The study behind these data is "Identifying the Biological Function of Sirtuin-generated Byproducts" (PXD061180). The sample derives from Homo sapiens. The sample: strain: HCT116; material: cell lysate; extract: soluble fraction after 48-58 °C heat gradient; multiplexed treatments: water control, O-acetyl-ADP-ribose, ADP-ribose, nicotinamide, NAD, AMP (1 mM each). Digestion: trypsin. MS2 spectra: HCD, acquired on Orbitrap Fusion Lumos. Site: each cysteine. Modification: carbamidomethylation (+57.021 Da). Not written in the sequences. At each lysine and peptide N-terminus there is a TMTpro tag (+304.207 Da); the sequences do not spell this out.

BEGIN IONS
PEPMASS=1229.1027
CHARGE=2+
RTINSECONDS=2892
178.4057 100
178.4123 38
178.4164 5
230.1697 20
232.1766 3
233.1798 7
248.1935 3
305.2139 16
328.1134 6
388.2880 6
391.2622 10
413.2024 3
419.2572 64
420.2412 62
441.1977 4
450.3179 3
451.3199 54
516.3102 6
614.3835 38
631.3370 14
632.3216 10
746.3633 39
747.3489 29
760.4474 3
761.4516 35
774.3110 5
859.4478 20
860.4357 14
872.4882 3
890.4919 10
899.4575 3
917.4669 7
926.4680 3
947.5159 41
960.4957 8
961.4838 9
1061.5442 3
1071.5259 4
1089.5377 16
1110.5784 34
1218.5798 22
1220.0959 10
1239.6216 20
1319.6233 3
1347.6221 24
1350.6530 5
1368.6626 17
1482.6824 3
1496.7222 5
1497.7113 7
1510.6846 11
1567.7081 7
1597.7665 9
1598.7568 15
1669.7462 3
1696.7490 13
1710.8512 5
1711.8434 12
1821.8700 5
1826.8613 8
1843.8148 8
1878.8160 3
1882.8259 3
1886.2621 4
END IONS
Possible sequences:
  NPDDITQ(+0.98)EEYGEFYK (prob. 98%)
Mass error: +1.1 ppm | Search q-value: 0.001 | Protein: Heat shock protein HSP 90-beta (HSP90AB1, P08238) | Position in protein: 292-306
Labelled peaks: b(1) at 419.2572, y(1) at 451.3199, y(5) at 947.5159, b(4) at 746.3633, y(2) at 614.3835, y(3) at 761.4516, y(6) at 1110.5784, b(9) at 1347.6221, b(8) at 1218.5798, b(5) at 859.4478, y(7) at 1239.6216, y(8) at 1368.6626, whole tag at 305.2139, b(7) at 1089.5377, y(10) at 1598.7568, b(3) at 631.3370, b(12) at 1696.7490, y(11) at 1711.8434, b(10) at 1510.6846, a(1) at 391.2622, y(4) at 890.4919, precursor-H2O++ at 1220.0959, b(6) at 960.4957, b(13) at 1843.8148, y(12) at 1826.8613, y(9) at 1497.7113, b(11) at 1567.7081, int. PDD at 328.1134, b(2) at 516.3102, y(8)-H2O at 1350.6530, int. PDDI at 441.1977, b(7)-H2O at 1071.5259, y(4)-H2O at 872.4882, a(9) at 1319.6233, a(7) at 1061.5442, a(10) at 1482.6824